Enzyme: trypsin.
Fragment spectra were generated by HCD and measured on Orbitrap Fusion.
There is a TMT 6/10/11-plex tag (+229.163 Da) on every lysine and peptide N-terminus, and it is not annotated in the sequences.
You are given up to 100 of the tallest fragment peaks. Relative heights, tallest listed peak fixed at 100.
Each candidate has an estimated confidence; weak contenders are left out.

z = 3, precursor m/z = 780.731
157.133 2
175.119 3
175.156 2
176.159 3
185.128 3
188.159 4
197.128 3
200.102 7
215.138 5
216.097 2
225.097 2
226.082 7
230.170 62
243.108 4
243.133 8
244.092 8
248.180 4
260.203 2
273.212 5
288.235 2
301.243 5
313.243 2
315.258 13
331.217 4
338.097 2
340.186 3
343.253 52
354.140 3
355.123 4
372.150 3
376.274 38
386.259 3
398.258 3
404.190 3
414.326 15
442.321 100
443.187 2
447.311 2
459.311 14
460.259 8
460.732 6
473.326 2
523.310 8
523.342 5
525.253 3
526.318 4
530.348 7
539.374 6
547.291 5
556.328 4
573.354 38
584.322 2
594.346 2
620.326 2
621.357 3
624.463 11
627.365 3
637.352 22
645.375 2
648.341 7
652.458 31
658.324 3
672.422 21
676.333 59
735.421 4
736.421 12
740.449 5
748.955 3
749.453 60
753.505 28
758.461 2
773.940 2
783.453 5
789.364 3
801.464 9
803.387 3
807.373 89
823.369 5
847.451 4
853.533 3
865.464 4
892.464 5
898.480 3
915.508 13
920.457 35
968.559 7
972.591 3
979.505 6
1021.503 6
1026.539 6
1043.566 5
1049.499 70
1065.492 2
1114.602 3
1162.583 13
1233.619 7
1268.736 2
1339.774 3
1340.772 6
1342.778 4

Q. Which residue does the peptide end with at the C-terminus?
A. K, that is, lysine.

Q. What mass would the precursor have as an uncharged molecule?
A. (m/z − 1.00728) × 3 = 2339.171 Da.

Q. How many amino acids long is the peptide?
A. 16 amino acid residues.

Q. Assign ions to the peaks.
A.
  376.274 y1 +K
  523.310 y2 +M[Oxidation]
  637.352 y3 +N
  736.421 y4 +V
  865.464 y5 +E
  979.505 y6 +N
  331.217 b1 +T
  460.259 b2 +E
  547.291 b3 +S
  676.333 b4 +E
  807.373 b5 +M
  920.457 b6 +I
  1049.499 b7 +E
  1162.583 b8 +L
  1233.619 b9 +A
  459.311 y2-CH4SO
  573.354 y3-CH4SO
  620.326 y3-NH3
  672.422 y4-CH4SO
  801.464 y5-CH4SO
  847.451 y5-H2O
  915.508 y6-CH4SO
  1043.566 y7-CH4SO
  1114.602 y8-CH4SO
  658.324 b4-H2O
  789.364 b5-H2O
  648.341 a4
  892.464 a6
  1021.503 a7
  354.140 int QNE-H2O
  372.150 int QNE
  443.187 int AQNE
  230.170 intact tag

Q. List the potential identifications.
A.
1) TESEMIELAQNEVNM[Oxidation]K (99%)

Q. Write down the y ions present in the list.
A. y1, y2, y3, y4, y5 and y6.

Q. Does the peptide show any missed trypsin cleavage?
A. Missed cleavages: none.